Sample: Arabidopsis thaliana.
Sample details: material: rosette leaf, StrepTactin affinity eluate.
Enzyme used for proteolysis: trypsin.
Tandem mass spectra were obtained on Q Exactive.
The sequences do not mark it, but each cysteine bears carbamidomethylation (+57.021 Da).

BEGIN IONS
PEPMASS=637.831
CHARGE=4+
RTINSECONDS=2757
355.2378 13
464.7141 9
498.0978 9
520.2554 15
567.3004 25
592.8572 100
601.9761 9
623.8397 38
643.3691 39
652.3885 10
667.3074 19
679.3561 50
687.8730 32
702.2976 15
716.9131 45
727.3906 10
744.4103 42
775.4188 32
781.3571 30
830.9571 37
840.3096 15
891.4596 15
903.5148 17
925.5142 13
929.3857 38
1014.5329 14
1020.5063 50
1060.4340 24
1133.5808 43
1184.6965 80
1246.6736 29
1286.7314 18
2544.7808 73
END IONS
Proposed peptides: {"SDELDAAWDLFTPALKELEEKK": "90%"}
Modifications: none
Formula: C115H178N26O39
Share of listed intensity explained: 36%
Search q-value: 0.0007
Neutral mass: 2547.295 Da
Order not fixed by the main ion series: S1-A7, D9-L10, P13-L15, E17-K22
Fragment annotation: {"592.86": "y10^2+", "1184.70": "y10", "716.91": "y12^2+", "643.37": "y11^2+", "830.96": "y14^2+", "775.42": "y6", "903.51": "y7", "702.30": "b7"}
Probable co-eluting peptide: AHPDVFNM(ox)MLQILEDGRLTDSK, 4+, precursor 637.32. Ions: b5 520.26, y8 891.46, y10 1133.58, y11 1246.67